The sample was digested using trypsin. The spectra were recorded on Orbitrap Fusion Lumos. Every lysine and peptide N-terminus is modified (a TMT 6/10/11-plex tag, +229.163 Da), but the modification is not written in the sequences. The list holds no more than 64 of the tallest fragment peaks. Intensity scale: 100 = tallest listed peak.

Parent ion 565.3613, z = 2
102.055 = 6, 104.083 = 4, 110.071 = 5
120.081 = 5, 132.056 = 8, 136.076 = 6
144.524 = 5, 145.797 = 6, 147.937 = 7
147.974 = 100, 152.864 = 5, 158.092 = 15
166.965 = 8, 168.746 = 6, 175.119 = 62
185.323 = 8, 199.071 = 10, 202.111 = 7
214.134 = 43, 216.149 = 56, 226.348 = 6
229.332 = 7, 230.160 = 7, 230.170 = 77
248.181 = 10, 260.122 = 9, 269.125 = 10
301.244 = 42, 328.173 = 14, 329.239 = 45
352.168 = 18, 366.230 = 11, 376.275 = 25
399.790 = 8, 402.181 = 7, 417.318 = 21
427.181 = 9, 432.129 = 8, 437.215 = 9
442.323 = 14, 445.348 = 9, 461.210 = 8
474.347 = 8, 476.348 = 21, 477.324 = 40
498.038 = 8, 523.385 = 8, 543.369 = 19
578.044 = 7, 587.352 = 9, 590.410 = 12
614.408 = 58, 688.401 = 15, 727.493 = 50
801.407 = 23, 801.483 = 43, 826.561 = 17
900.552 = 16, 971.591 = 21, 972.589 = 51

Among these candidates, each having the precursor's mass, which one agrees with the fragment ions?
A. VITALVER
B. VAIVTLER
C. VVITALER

Which one? A, VITALVER.

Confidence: almost certain, 99%
Annotated peaks: Imm-E 102.055, y1-NH3 158.092, y1 175.119, tag ion 230.170, a1 301.244, b1 329.239, b2 442.323, b3 543.369, y5 587.352, b4 614.408, y6 688.401, b5 727.493, y7 801.483, b6 826.561